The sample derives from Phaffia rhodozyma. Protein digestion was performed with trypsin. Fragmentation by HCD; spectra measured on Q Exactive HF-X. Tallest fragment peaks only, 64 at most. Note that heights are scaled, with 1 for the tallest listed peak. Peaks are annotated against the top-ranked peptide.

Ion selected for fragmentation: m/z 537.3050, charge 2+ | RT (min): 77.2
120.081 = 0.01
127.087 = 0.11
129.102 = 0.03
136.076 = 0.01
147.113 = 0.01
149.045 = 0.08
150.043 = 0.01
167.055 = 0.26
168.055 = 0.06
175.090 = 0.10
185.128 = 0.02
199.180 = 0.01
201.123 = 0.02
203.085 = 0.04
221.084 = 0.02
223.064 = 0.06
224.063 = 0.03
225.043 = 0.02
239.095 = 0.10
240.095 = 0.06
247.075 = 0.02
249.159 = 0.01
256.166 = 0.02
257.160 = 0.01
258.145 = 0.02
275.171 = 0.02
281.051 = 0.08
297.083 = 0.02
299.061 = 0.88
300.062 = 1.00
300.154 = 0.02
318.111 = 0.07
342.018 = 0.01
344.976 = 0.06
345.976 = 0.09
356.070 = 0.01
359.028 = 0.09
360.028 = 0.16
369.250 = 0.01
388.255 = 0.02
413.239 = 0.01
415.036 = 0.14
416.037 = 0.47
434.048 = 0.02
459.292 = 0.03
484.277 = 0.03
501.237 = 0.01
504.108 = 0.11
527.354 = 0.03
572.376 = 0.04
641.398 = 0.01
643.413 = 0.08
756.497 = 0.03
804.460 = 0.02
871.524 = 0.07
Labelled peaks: 147.113 y1, 275.171 y2, 388.255 y3, 459.292 y4, 572.376 y5, 643.413 y6, 756.497 y7, 871.524 y8, 203.085 b2, 318.111 b3, 129.102 y1-H2O, 257.160 y2-H2O, 258.145 y2-NH3, 175.090 a2
Match: AMDIALALQK
Match confidence: 90%
Molecular formula: C47H84N12O14S
Monoisotopic mass: 1072.5951 Da
Precursor mass error: +0.4 ppm
Matched intensity: 12%
Source protein: Serine hydroxymethyltransferase (A0A0F7SJC7)
Protein positions: 444-453
Neutral mass: 1072.595 Da